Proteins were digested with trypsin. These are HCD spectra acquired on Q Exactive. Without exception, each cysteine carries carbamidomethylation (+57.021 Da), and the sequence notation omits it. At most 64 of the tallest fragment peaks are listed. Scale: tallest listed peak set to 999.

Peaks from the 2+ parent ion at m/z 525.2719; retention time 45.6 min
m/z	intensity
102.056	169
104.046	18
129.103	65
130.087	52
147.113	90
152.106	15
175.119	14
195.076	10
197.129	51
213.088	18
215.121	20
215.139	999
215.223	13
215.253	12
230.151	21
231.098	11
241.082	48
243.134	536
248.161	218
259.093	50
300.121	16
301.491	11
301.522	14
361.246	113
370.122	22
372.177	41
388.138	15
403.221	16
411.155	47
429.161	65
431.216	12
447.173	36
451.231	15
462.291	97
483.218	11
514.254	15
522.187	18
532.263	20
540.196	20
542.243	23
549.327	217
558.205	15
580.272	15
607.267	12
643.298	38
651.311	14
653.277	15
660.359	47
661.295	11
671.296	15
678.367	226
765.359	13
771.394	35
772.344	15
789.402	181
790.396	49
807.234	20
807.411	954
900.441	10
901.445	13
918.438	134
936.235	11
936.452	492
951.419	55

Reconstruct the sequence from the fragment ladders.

Precursor m/z 525.2719, charge 2+, neutral mass 1048.529 Da.

y series read C-terminus first; origin at water plus a proton (19.018):
y1 147.113: +128.095 = K
y2 248.161: +101.048 = T
y3 361.246: +113.085 = L/I
y4 462.291: +101.045 = T
y5 549.327: +87.036 = S
y6 678.367: +129.040 = E
y7 807.411: +129.044 = E
y8 936.452: +129.041 = E
Intact peptide (MH+) less the final y ion: 113.08 = L/I

Here is the b series, read from the N-terminus and starting from a proton (1.007):
b2 243.134: +242.127 = a gap that may be E + L/I, or K + N (this step gives no order)
b3 372.177: +129.043 = E

Calculated mass 1048.529 Da; matched peptide LEEESTLTK. Note that the steps do not separate L from I.

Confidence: 99%
Ion assignments: 215.139 a2 | 807.411 y7 | 243.134 b2 | 936.452 y8 | 678.367 y6 | 248.161 y2 | 549.327 y5 | 789.402 y7-H2O | 102.056 imm. E | 918.438 y8-H2O | 361.246 y3 | 462.291 y4 | 147.113 y1 | 129.103 y1-H2O | 130.087 y1-NH3 | 259.093 internal EE | 241.082 internal EE-H2O | 660.359 y6-H2O | 372.177 b3 | 447.173 internal EEST | 370.122 internal EEE-H2O | 230.151 y2-H2O | 403.221 internal STLT | 388.138 internal EEE | 671.296 b6-H2O | 431.216 internal ESTL | 231.098 internal EE-CO